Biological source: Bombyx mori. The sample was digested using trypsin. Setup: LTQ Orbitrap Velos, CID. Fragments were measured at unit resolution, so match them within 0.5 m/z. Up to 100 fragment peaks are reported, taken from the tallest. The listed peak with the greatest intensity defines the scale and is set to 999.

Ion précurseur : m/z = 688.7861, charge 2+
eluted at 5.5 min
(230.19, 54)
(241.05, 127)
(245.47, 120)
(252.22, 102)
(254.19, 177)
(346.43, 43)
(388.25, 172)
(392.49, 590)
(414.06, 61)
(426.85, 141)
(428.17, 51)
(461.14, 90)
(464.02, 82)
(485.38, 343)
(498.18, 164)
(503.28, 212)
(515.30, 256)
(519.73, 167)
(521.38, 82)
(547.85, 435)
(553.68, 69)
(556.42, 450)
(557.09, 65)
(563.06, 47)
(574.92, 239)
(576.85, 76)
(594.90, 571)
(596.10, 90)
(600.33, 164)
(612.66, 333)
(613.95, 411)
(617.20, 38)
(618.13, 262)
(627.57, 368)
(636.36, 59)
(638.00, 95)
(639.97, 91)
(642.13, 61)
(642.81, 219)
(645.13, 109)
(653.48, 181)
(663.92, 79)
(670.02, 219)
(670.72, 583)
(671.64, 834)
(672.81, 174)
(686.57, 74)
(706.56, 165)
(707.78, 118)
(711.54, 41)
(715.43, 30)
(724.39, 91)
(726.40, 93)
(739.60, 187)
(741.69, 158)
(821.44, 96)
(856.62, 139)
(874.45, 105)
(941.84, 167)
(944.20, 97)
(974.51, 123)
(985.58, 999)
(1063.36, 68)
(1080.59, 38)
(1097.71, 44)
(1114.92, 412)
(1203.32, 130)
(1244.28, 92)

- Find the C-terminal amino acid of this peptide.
  D (aspartate).

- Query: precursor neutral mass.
  Take the m/z, subtract 1.00728, multiply what remains by 2, and you get 1375.558 Da.

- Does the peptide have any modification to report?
  No reportable modification.

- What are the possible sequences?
  1) KGQGGGAANDEEED (confidence 99%)

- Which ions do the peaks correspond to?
  985.58 b11
392.49 y3
556.42 b7
627.57 b8
485.38 b6
503.28 y4-H2O
741.69 b9
856.62 b10
874.45 y8-H2O
821.44 y7
724.39 b9-NH3
521.38 y4
1063.36 y11
636.36 y5
428.17 b5
1097.71 b12-NH3

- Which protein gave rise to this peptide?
  Small ribosomal subunit protein uS4 (RpS9, Q5UAN5), residues 181 to 194.

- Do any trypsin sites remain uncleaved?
  Total missed: 1 (after K1).